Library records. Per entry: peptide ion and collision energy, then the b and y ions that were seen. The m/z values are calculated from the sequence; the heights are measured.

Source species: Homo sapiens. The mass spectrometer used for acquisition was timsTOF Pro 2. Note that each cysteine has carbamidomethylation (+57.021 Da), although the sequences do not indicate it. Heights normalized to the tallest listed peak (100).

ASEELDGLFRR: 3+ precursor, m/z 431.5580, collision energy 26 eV
BEGIN PEAKS
[324.701,51] "y5²⁺"
[382.214,38] "y6²⁺"
[438.756,60] "y7²⁺"
[478.288,38] "y3"
[503.277,71] "y8²⁺"
[567.799,59] "y9²⁺"
[591.373,25] "y4"
[611.315,100] "y10²⁺"
[648.394,26] "y5"
[763.421,36] "y6"
END PEAKS

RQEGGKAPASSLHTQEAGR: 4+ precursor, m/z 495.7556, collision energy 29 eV
BEGIN PEAKS
[285.167,7] "b2"
[303.178,9] "y3"
[364.196,18] "b7²⁺"
[399.696,17] "y7²⁺"
[414.210,29] "b3"
[432.220,29] "y4"
[448.241,15] "b9²⁺"
[471.231,5] "b4"
[528.253,95] "b5"
[535.273,21] "b11²⁺"
[543.270,17] "y10²⁺"
[560.279,71] "y5"
[578.789,59] "y11²⁺"
[627.315,33] "y12²⁺"
[656.347,68] "b6"
[660.344,18] "b13²⁺"
[661.326,100] "y6"
[727.385,34] "b7"
[755.392,12] "y15²⁺"
[798.385,56] "y7"
[911.469,17] "y8"
[912.453,12] "y18²⁺"
[982.506,10] "b10"
[998.501,13] "y9"
[1085.533,20] "y10"
[1156.571,9] "y11"
[1182.623,5] "b12"
END PEAKS

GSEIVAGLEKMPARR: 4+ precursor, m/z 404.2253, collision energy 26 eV
BEGIN PEAKS
[250.159,68] "y4²⁺"
[379.726,28] "y6²⁺"
[444.248,88] "y7²⁺"
[499.310,51] "y4"
[500.790,68] "y8²⁺"
[529.300,69] "y9²⁺"
[557.293,56] "b6"
[564.819,100] "y10²⁺"
[614.314,43] "b7"
[614.353,75] "y11²⁺"
[630.350,30] "y5"
[758.445,71] "y6"
[887.488,27] "y7"
[1057.594,29] "y9"
END PEAKS

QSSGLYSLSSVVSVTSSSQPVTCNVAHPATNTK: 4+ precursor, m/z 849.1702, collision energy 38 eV
BEGIN PEAKS
[248.160,68] "y2"
[360.151,75] "b4"
[362.203,7] "y3"
[534.288,42] "y5"
[631.341,100] "y6"
[636.299,82] "b6"
[657.317,68] "y12²⁺"
[706.851,92] "y13²⁺"
[723.331,72] "b7"
[755.378,58] "y14²⁺"
[768.400,46] "y7"
[819.407,32] "y15²⁺"
[836.415,62] "b8"
[839.437,66] "y8"
[862.923,61] "y16²⁺"
[906.439,62] "y17²⁺"
[923.447,44] "b9"
[949.955,64] "y18²⁺"
[1000.479,52] "y19²⁺"
[1010.479,58] "b10"
[1050.013,48] "y20²⁺"
[1052.548,59] "y10"
[1093.529,70] "y21²⁺"
[1109.547,16] "b11"
[1143.063,44] "y22²⁺"
[1208.616,26] "b12"
[1212.579,31] "y11"
[1313.627,43] "y12"
[1412.695,30] "y13"
END PEAKS

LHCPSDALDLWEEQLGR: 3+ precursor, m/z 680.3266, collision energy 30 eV
BEGIN PEAKS
[232.140,15] "y2"
[345.224,21] "y3"
[355.650,27] "b6²⁺"
[391.169,31] "b7²⁺"
[411.181,23] "b3"
[447.711,33] "b8²⁺"
[459.227,26] "y7²⁺"
[473.283,28] "y4"
[505.224,33] "b9²⁺"
[515.769,31] "y8²⁺"
[561.766,19] "b10²⁺"
[595.266,8] "b5"
[602.326,100] "y5"
[654.806,23] "b11²⁺"
[710.293,23] "b6"
[719.327,30] "b12²⁺"
[731.368,96] "y6"
[781.330,49] "b7"
[847.878,21] "b14²⁺"
[894.414,14] "b8"
[904.420,13] "b15²⁺"
[917.448,31] "y7"
[1009.441,44] "b9"
[1030.532,7] "y8"
[1122.525,32] "b10"
[1145.559,45] "y9"
[1308.604,8] "b11"
[1531.739,11] "y13"
END PEAKS

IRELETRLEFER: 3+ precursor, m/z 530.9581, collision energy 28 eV
BEGIN PEAKS
[270.192,28] "b2"
[399.235,14] "b3"
[449.759,43] "b7²⁺"
[451.230,33] "y3"
[475.756,51] "y7²⁺"
[506.301,28] "b8²⁺"
[512.319,13] "b4"
[540.278,22] "y8²⁺"
[570.822,37] "b9²⁺"
[580.273,75] "y4"
[596.820,27] "y9²⁺"
[641.362,92] "b5"
[644.356,24] "b10²⁺"
[661.341,100] "y10²⁺"
[693.357,68] "y5"
[708.878,52] "b11²⁺"
[739.392,10] "y11²⁺"
[742.409,31] "b6"
END PEAKS

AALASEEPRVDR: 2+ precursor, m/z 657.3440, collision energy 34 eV
BEGIN PEAKS
[256.166,94] "b3"
[290.146,28] "y2"
[327.203,95] "b4"
[389.214,68] "y3"
[642.368,57] "y5"
[672.320,68] "b7"
[771.411,75] "y6"
[900.453,22] "y7"
[925.474,100] "b9"
[1058.522,77] "y9"
[1139.569,52] "b11"
END PEAKS